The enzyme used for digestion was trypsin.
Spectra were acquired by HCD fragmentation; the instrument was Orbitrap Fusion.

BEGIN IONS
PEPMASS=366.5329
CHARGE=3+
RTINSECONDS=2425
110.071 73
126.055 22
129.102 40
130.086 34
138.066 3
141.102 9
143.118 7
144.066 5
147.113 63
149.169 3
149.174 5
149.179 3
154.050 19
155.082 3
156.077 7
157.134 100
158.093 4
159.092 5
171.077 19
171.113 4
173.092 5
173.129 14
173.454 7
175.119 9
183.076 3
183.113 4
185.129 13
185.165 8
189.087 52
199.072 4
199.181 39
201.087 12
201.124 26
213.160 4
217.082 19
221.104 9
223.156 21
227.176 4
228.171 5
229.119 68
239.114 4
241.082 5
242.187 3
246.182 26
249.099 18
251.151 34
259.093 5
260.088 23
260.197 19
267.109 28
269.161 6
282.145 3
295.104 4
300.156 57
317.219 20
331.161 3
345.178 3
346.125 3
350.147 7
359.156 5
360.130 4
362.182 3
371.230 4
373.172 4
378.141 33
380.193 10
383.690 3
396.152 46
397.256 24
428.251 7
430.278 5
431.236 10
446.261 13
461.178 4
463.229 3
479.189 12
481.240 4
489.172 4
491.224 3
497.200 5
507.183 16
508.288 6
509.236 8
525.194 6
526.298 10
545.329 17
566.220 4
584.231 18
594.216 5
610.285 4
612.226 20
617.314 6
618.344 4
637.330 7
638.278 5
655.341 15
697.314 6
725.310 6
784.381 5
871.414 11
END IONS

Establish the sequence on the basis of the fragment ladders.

Neutral precursor mass: 1096.577 Da, from m/z 366.5329 at charge 3+.

Beginning at water plus a proton (19.018), read the y ions from the C-terminus:
y1 147.113: +128.095 = K
y2 260.197: +113.084 = L/I
y3 397.256: +137.059 = H
y4 526.298: +129.042 = E
y5 655.341: +129.043 = E
y6 784.381: +129.040 = E
y7 871.414: +87.033 = S
Mass difference, last y ion to MH+: 226.17 = possibly L/I + L/I

What the steps support is [226.17 Da]SEEEHLK; they leave the rest open. I and L are not distinguished.

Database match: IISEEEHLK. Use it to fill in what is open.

II weighs 226.168, for the gap of 226.17.
Its calculated mass is 1096.576 Da, and the precursor gives 1096.577.

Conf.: high
Fragment annotation:
110.071  H immonium
129.102  y1-H2O
130.086  y1-NH3
147.113  y1
199.181  a2
227.176  b2
242.187  y2-H2O
260.197  y2
346.125  internal SEE
362.182  internal EHL-H2O
378.141  internal EEH-H2O
380.193  internal EHL
383.690  y6-H2O^2+
396.152  internal EEH
397.256  y3
508.288  y4-H2O
509.236  internal EEHL
525.194  internal EEEH
526.298  y4
637.330  y5-H2O
655.341  y5
784.381  y6
871.414  y7